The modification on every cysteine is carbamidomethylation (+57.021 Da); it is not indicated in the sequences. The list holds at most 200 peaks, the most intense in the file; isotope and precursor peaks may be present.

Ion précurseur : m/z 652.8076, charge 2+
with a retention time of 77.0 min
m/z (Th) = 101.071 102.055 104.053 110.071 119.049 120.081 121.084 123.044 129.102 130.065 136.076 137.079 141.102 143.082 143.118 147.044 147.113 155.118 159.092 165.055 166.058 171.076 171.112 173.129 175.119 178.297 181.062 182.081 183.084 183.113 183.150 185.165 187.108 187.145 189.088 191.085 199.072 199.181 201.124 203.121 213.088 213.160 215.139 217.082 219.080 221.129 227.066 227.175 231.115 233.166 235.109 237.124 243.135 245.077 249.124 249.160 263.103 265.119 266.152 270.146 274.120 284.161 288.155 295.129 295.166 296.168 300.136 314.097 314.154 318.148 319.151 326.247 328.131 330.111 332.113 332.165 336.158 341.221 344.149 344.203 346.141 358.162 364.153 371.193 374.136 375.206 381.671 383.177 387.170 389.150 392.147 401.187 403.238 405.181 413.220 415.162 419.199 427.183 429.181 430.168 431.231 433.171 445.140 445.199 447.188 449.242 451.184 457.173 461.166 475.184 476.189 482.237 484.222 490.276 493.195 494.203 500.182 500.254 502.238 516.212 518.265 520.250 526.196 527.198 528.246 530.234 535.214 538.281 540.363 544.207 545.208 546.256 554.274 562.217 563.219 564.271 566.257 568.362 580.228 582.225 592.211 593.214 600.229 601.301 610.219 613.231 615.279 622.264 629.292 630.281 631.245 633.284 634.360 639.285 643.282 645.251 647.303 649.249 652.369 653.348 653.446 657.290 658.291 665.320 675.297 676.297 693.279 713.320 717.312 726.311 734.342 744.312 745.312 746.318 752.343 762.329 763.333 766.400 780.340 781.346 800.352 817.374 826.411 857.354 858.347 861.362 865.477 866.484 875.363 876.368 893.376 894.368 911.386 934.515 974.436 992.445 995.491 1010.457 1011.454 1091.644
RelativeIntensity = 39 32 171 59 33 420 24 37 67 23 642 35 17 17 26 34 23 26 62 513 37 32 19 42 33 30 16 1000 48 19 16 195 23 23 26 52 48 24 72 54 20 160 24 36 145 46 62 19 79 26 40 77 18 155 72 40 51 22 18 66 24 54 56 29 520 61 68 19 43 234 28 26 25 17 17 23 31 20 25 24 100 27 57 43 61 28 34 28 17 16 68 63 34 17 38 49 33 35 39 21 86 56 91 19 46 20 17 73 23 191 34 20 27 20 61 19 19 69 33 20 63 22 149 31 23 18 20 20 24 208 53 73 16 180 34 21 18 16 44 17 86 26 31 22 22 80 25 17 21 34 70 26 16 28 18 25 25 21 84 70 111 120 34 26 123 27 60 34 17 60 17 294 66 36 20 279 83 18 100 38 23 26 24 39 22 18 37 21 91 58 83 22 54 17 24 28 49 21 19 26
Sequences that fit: {"EDFTSLSMVLY": 0.99}
Formula: C59H89N11O20S
Theoretical neutral mass: 1303.6006 Da
Intensity explained: 53%
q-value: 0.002
Precursor neutral mass: 1303.601 Da
Residues whose order the peaks leave open: E1-D2, L6-S7
Fragment matches:
| m/z | ion |
|---|---|
| 102.055 | a1 |
| 104.053 | imm M |
| 120.081 | imm F |
| 121.084 | imm F+i |
| 136.076 | imm Y |
| 137.079 | imm Y+i |
| 171.076 | internal TS-18 |
| 173.129 | internal SL-28 |
| 182.081 | y1 |
| 183.084 | y1+i |
| 183.113 | internal SL-18 |
| 185.165 | internal VL-28 |
| 189.088 | internal TS |
| 191.085 | internal SM-28 |
| 201.124 | internal SL |
| 203.121 | internal MV-28 |
| 213.160 | internal VL |
| 217.082 | a2 |
| 219.080 | internal SM |
| 221.129 | internal FT-28 |
| 227.066 | b2-18 |
| 231.115 | internal MV |
| 235.109 | internal DF-28 |
| 245.077 | b2 |
| 249.124 | internal FT |
| 263.103 | internal DF |
| 270.146 | internal SLS-18 |
| 288.155 | internal SLS |
| 295.166 | y2 |
| 296.168 | y2+i |
| 300.136 | internal SMV-18 |
| 314.154 | internal LSM-18 |
| 318.148 | internal SMV |
| 319.151 | internal SMV+i |
| 332.165 | internal LSM |
| 336.158 | internal FTS |
| 344.203 | internal MVL |
| 364.153 | a3 |
| 374.136 | b3-18 |
| 392.147 | b3 |
| 419.199 | internal SLSM |
| 431.231 | internal LSMV |
| 449.242 | internal FTSL |
| 451.184 | internal DFTS |
| 475.184 | b4-18 |
| 476.189 | b4-18+i |
| 493.195 | b4 |
| 494.203 | b4+i |
| 562.217 | b5-18 |
| 563.219 | b5-18+i |
| 580.228 | b5 |
| 675.297 | b6-18 |
| 676.297 | b6-18+i |
| 752.343 | a7 |
| 762.329 | b7-18 |
| 763.333 | b7-18+i |
| 780.340 | b7 |
| 781.346 | b7+i |
| 893.376 | b8-18 |
| 911.386 | b8 |
| 992.445 | b9-18 |
| 1010.457 | b9 |
| 1011.454 | b9+i |

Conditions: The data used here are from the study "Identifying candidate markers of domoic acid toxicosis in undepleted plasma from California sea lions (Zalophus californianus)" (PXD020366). Organism: Zalophus californianus. Sample conditions: material: plasma, undepleted. The protease here was trypsin. Acquisition instrument: Orbitrap Fusion Lumos.